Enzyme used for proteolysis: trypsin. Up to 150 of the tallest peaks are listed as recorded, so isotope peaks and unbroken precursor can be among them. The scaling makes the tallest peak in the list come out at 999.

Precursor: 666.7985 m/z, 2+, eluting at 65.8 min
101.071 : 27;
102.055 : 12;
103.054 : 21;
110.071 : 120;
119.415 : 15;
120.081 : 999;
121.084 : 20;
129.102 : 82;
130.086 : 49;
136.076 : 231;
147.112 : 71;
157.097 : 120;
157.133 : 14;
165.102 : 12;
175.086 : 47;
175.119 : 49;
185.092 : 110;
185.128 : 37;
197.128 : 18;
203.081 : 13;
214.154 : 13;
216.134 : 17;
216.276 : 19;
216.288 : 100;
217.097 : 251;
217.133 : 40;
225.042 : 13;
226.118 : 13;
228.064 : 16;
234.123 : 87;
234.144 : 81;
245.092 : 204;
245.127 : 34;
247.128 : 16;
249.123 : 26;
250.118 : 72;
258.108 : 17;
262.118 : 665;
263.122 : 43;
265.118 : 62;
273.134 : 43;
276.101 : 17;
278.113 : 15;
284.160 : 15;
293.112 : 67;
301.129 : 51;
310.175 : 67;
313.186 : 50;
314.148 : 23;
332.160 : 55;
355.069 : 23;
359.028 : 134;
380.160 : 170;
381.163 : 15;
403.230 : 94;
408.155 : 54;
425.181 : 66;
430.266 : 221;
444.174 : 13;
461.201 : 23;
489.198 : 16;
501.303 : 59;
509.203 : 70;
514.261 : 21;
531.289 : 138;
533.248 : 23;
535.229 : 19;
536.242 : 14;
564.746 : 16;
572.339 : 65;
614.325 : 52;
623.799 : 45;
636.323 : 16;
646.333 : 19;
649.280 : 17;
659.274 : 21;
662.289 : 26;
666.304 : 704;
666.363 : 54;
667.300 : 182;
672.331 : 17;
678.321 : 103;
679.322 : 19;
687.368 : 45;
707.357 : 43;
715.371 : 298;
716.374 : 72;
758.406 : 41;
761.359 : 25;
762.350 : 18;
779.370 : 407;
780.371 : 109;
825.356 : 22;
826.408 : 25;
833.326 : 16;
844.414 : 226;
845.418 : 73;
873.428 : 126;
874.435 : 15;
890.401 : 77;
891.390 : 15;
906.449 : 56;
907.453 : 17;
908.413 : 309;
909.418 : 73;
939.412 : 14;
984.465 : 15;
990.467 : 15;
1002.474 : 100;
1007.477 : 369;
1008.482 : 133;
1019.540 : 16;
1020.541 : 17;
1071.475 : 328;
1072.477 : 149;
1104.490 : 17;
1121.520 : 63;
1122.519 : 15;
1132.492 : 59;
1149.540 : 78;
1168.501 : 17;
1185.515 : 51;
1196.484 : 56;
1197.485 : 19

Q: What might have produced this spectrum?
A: FNYETM(ox)QRID (0.99)

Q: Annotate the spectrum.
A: 101.071 is imm. Q; 102.055 is imm. E; 120.081 is imm. F; 121.084 is imm. F iso1; 136.076 is imm. Y; 234.123 is a_2; 245.092 is b_2-NH3; 247.128 is y_2; 250.118 is internal NY-CO; 262.118 is b_2; 263.122 is b_2 iso1; 265.118 is internal YE-CO; 276.101 is internal M(ox)Q; 278.113 is internal NY; 293.112 is internal YE; 403.230 is y_3; 408.155 is b_3-NH3; 425.181 is b_3; 514.261 is y_4-NH3; 531.289 is y_4; 533.248 is internal TM(ox)QR; 536.242 is y_8(2+); 614.325 is y_5-CH4SO; 678.321 is y_5; 679.322 is y_5 iso1; 715.371 is y_6-CH4SO; 716.374 is y_6-CH4SO iso1; 761.359 is y_6-H2O; 762.350 is y_6-NH3; 779.370 is y_6; 780.371 is y_6 iso1; 844.414 is y_7-CH4SO; 845.418 is y_7-CH4SO iso1; 890.401 is y_7-H2O; 891.390 is y_7-NH3; 908.413 is y_7; 909.418 is y_7 iso1; 1007.477 is y_8-CH4SO; 1008.482 is y_8-CH4SO iso1; 1071.475 is y_8; 1072.477 is y_8 iso1; 1121.520 is y_9-CH4SO; 1122.519 is y_9-CH4SO iso1; 1168.501 is y_9-NH3; 1185.515 is y_9

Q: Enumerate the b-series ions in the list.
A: b2 and b3.

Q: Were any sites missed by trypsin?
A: 1 left uncut: after R8.

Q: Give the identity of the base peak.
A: At m/z 120.081: imm. F, corresponding to the immonium ion of phenylalanine.